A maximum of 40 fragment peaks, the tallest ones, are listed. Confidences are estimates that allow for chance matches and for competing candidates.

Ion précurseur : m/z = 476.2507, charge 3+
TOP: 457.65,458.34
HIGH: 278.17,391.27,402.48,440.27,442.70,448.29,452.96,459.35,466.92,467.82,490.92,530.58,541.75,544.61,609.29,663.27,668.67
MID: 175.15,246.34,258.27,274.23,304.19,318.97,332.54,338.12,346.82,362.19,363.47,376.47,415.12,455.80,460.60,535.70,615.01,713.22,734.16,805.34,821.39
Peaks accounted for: 663.27 [y12²⁺] | 402.48 [b7-H2O²⁺ or y8-H2O²⁺] | 541.75 [y10²⁺ or b9²⁺] | 615.01 [y11²⁺] | 821.39 [b7 or y8]
Putative peptide: TPFYPKSPYGAAK (0.98)
Modified residues: none
Monoisotopic mass: 1425.7293 Da
Error: +0.7 ppm
Explained intensity: 14%
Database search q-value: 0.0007
Source protein: GDP-mannose 4,6-dehydratase (gmd, A0A2T5IQ36)
Residues: 147-159
Precursor neutral mass: 1425.730 Da
Stretches of unproven order: F3-K13

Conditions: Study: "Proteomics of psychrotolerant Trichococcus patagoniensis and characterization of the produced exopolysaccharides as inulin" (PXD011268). The sample analysed here came from Trichococcus patagoniensis. Conditions of this sample: strain: DSM 18806T; material: cells; treatment: growth at 30 °C; extract: French press lysate, in-gel tryptic digest; fraction: gel slice b. For digestion, trypsin was used. For these measurements the instrument was LTQ Orbitrap and fragmentation was done by CID. Expect fragment mass errors of up to 0.5 m/z.